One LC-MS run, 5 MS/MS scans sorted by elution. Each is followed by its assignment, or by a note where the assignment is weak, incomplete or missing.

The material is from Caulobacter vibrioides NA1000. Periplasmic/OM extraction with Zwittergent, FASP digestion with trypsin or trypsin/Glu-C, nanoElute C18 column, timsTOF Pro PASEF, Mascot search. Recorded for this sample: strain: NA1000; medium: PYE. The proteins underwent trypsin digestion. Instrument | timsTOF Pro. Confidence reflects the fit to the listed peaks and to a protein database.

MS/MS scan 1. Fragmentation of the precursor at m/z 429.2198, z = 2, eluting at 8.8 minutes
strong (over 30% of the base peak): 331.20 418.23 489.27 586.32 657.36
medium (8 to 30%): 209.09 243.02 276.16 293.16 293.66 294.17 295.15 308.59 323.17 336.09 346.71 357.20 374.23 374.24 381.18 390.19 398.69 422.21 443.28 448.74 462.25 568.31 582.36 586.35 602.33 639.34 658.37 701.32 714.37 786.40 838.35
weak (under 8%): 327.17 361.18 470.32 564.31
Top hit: AEAPASPSK
ID confidence: very high, 98%
Calculated mass: 856.4290 Da
Bonds covered: 6 of 8
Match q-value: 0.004
Species: Caulobacter vibrioides
Measured neutral mass: 856.425 Da
Fragment annotation:
293.66 → y6++
327.17 → int. APAS
331.20 → y3+
418.23 → y4+
422.21 → b5-H2O+
489.27 → y5+
568.31 → y6-H2O+
586.32 → y6+
639.34 → y7-H2O+
657.36 → y7+
786.40 → y8+

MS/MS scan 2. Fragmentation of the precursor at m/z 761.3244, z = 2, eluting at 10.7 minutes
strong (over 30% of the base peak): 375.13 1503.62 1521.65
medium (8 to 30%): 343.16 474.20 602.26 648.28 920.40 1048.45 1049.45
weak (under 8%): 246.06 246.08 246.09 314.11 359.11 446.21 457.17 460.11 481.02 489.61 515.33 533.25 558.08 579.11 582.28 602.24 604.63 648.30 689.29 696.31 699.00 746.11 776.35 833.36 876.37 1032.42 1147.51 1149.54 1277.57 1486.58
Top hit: no peptide assigned
Measured neutral mass: 1520.634 Da
Several fragments fit a peptide of similar m/z: MNEVQSGQNGEEAK/2 at m/z 760.83, with b2+ 246.09, b3+ 375.13, b4+ 474.20, y5+ 533.25, b5+ 602.26, b6+ 689.29

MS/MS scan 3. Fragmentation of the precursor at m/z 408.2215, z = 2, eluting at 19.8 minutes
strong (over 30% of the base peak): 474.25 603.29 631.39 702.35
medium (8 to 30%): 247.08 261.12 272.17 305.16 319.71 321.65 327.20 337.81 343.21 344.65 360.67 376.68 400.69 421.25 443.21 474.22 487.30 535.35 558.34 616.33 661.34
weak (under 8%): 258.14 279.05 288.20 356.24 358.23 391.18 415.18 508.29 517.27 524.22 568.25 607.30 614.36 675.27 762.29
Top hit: LVEMAPR
ID confidence: high, 85%
Next best: anything else - very low, 15%
Calculated mass: 814.4371 Da
Bonds covered: 5 of 6
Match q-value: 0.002
Species: Caulobacter vibrioides
Measured neutral mass: 814.428 Da
Fragment annotation:
272.17 → y2+
343.21 → y3+
474.25 → y4+
603.29 → y5+
702.35 → y6+

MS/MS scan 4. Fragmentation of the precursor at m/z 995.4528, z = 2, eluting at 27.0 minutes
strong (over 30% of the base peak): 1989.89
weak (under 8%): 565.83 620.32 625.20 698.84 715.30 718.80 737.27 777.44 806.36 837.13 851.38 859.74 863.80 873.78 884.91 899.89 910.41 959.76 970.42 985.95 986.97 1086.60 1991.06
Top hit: no peptide assigned
Measured neutral mass: 1988.891 Da

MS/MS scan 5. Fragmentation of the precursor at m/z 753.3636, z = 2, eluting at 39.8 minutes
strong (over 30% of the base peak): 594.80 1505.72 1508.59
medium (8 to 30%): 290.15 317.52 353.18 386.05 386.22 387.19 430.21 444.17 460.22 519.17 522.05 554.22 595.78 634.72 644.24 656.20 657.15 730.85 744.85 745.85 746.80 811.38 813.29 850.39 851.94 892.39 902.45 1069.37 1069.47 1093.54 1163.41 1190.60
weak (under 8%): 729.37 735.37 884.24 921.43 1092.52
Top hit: GPYPGIAYWDPNR
ID confidence: moderate, 65%
Next best: anything else - very low, 35%
Measured neutral mass: 1504.713 Da
Fragment annotation:
290.15 → a3+
386.22 → y3+
594.80 → y10++
744.85 → precursor-NH3++
850.39 → y6+
921.43 → y7+
1505.72 → precursor+